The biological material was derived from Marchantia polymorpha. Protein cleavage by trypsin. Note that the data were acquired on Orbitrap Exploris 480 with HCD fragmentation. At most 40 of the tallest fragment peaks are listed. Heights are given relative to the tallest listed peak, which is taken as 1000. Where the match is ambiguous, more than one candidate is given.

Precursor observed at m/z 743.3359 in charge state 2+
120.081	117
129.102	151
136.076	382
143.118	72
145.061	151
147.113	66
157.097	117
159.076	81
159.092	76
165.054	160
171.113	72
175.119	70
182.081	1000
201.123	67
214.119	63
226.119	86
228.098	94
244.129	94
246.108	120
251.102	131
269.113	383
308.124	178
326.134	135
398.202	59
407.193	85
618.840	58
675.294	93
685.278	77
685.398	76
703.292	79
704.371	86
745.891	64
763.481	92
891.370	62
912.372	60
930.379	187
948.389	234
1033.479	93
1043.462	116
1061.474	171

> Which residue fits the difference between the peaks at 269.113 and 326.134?
The match is glycine (G): gap 57.021, residue mass 57.021.

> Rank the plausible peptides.
TGSLGGSDTDGIVGSY [99%]

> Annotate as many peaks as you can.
[(182.081, "y1"), (269.113, "y2"), (326.134, "y3"), (159.076, "b2"), (246.108, "b3"), (675.294, "b8"), (891.370, "b10"), (948.389, "b11"), (1061.474, "b12"), (251.102, "y2-H2O"), (308.124, "y3-H2O"), (407.193, "y4-H2O"), (228.098, "b3-H2O"), (398.202, "b5-H2O"), (930.379, "b11-H2O"), (1043.462, "b12-H2O"), (1033.479, "a12"), (129.102, "VG-CO internal"), (143.118, "LG-CO internal"), (145.061, "GS internal"), (157.097, "VG internal"), (171.113, "LG internal"), (201.123, "SL internal"), (226.119, "VGS-H2O internal"), (244.129, "VGS internal"), (136.076, "immonium Y")]

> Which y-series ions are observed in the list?
y1, y2 and y3.

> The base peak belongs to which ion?
The peak at m/z 182.081 belongs to y1, i.e. the last residue (Y), charge 1+.

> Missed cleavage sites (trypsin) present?
Zero.